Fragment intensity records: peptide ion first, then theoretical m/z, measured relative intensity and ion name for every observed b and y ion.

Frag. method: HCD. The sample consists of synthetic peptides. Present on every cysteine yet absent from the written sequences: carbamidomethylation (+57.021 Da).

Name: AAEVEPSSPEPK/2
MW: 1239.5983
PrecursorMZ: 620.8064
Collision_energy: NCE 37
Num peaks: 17
143.0815 61 b2
147.1128 3 y1
244.1656 62 y2
272.1241 73 b3
322.6661 1 y6++
371.1925 20 b4
373.2082 1 y3
470.2609 37 y4
500.2351 2 b5
557.2930 15 y5
597.2878 1 b6
644.3250 11 y6
741.3777 100 y7
870.4203 23 y8
969.4888 13 y9
1098.5314 4 y10
1169.5685 1 y11

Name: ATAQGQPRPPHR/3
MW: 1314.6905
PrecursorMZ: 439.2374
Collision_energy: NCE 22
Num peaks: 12
173.0921 18 b2
175.1190 1 y1
244.1292 1 b3
372.1878 1 b4
380.2223 6 y6++
444.2516 2 y7++
472.7623 30 y8++
506.2834 1 y4
536.7916 35 y9++
557.2678 1 b6
572.3101 100 y10++
622.8340 10 y11++

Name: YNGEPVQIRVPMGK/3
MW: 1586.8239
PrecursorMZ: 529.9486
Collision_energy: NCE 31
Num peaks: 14
147.1128 14 y1
204.1343 11 y2
432.2275 15 y4
464.7735 6 y8++
514.3077 5 y9++
531.2960 14 y5
562.8340 100 y10++
627.3553 4 y11++
655.8661 16 y12++
687.3970 9 y6
800.4811 13 y7
928.5397 19 y8
1027.6082 6 y9
1124.6609 8 y10

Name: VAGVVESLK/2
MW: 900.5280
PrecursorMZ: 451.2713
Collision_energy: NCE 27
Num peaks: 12
147.1128 10 y1
171.1128 42 b2
228.1343 12 b3
260.1969 3 y2
327.2027 4 b4
347.2289 6 y3
401.7371 4 y8++
476.2715 6 y4
575.3399 28 y5
674.4083 6 y6
731.4298 100 y7
802.4669 53 y8

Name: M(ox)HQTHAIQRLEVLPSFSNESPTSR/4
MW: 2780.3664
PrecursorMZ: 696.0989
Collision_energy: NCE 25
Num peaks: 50
175.1190 3 y1
230.6293 18 y4++
262.1510 3 y2
274.1454 5 y5++
285.1016 3 b2
326.1370 1 b5++
338.6667 1 y6++
361.6556 2 b6++
363.1987 4 y3
395.6881 6 y7++
413.1602 1 b3
439.2041 9 y8++
454.5630 1 b11+++
460.2514 77 y4
487.5858 7 b12+++
512.7383 4 y9++
514.2078 1 b4
525.2805 18 b13+++
547.2834 78 y5
557.6313 5 b14+++
560.2775 1 b9++
586.6420 12 b15+++
604.7808 18 y11++
616.8195 2 b10++
635.6649 1 b16+++
649.6692 2 y17+++
651.2668 1 b5
661.3228 2 y12++
664.6755 10 b17+++
676.3260 31 y6
681.3408 10 b11++
702.6898 4 b18+++
730.8750 38 b12++
745.7040 20 b19+++
774.7147 2 b20+++
775.3783 3 y14++
787.4170 100 b13++
790.3690 25 y7
835.9434 2 b14++
877.4010 21 y8
879.4594 36 b15++
952.9936 16 b16++
996.5096 12 b17++
1024.4694 3 y9
1053.5311 5 b18++
1111.5015 2 y10
1118.0524 2 b19++
1161.5684 1 b20++
1208.5542 2 y11
1573.8268 1 b13

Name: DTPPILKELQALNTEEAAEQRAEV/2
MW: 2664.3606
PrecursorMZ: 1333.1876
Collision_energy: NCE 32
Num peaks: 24
411.1874 15 b4
474.2671 9 y4
524.2715 11 b5
602.3256 28 y5
637.3555 34 b6
731.3682 15 y6
802.4053 14 y7
873.4424 16 y8
894.4931 26 b8
1002.4850 12 y9
1007.5771 18 b9
1015.0134 10 y18++
1071.5555 14 y19++
1131.5277 8 y10
1135.6357 9 b10
1176.6239 6 y21++
1206.6729 5 b11
1225.1503 100 y22++
1232.5753 11 y11
1275.6741 36 y23++
1319.7570 6 b12
1346.6183 18 y12
1459.7023 10 y13
1530.7395 10 y14

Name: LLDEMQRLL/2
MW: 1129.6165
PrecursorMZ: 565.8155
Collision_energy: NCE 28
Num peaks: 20
132.1019 1 y1
227.1754 22 b2
245.1860 2 y2
330.6967 1 y5++
342.2024 9 b3
401.2871 7 y3
443.7262 7 b7++
452.7315 1 y7++
471.2449 3 b4
500.2682 2 b8++
509.2735 3 y8++
529.3456 13 y4
602.2854 1 b5
660.3862 17 y5
730.3440 1 b6
789.4287 18 y6
886.4451 8 b7
904.4557 100 y7
999.5292 2 b8
1017.5397 15 y8

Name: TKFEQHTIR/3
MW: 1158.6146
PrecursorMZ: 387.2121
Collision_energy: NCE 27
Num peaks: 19
175.1190 10 y1
230.1499 10 b2
263.6584 10 y4++
288.2030 9 y2
327.6877 7 y5++
377.2183 2 b3
386.1928 2 b6++
389.2507 35 y3
392.2090 11 y6++
436.7167 1 b7++
465.7432 100 y7++
506.2609 2 b4
526.3096 28 y4
529.7907 18 y8++
634.3195 1 b5
654.3682 18 y5
771.3784 1 b6
783.4108 8 y6
930.4792 3 y7

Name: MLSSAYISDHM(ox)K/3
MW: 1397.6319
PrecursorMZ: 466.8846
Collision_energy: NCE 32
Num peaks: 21
147.1128 7 y1
216.1072 3 y3++
245.1318 27 b2
294.1482 28 y2
317.1367 5 y5++
332.1638 4 b3
373.6787 9 y6++
431.2071 39 y3
455.2104 20 y7++
490.2330 5 b5
490.7289 16 y8++
534.2449 14 y9++
546.2341 15 y4
577.7610 21 y10++
633.2661 100 y5
653.2963 2 b6
746.3502 59 y6
909.4135 32 y7
980.4506 14 y8
1067.4827 6 y9
1154.5146 4 y10

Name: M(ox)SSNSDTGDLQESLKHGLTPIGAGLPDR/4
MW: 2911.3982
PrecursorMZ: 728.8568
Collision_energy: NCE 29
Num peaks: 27
175.1190 17 y1
235.0747 24 b2
322.1067 5 b3
387.1987 31 y3
436.1497 4 b4
448.2534 58 y9++
498.7773 8 y10++
500.2827 4 y4
523.1817 5 b5
557.3042 34 y5
628.3413 15 y6
652.3595 5 y13++
685.3628 100 y7
705.6602 4 b20+++
797.4152 8 y23+++
798.4468 19 y8
816.4650 9 y16++
826.4258 9 y24+++
864.4402 9 y25+++
880.9863 11 y17++
893.4509 14 y26+++
895.4996 43 y9
911.3047 10 b9
945.0156 7 y18++
996.5472 6 y10
1009.4602 11 b19++
1087.5818 6 y21++

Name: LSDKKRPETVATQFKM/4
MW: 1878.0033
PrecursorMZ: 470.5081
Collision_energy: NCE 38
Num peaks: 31
150.0583 36 y1
201.1234 30 b2
213.1145 3 y3++
277.1438 4 y4++
278.1533 100 y2
316.1503 9 b3
327.6676 3 y5++
352.5330 3 b9+++
364.7243 4 b6++
425.2217 71 y3
442.9174 7 b12+++
444.2453 6 b4
463.2442 13 y8++
477.7720 35 b8++
528.2958 89 b9++
553.2803 23 y4
572.3402 4 b5
577.3247 9 b15+++
577.8300 96 b10++
589.3137 5 y15+++
613.3486 72 b11++
654.3279 29 y5
654.3425 29 y11++
663.8724 14 b12++
725.3651 9 y6
728.4413 8 b6
865.4834 7 b15++
954.5367 14 b8
1055.5844 7 b9
1154.6528 7 b10
1225.6899 5 b11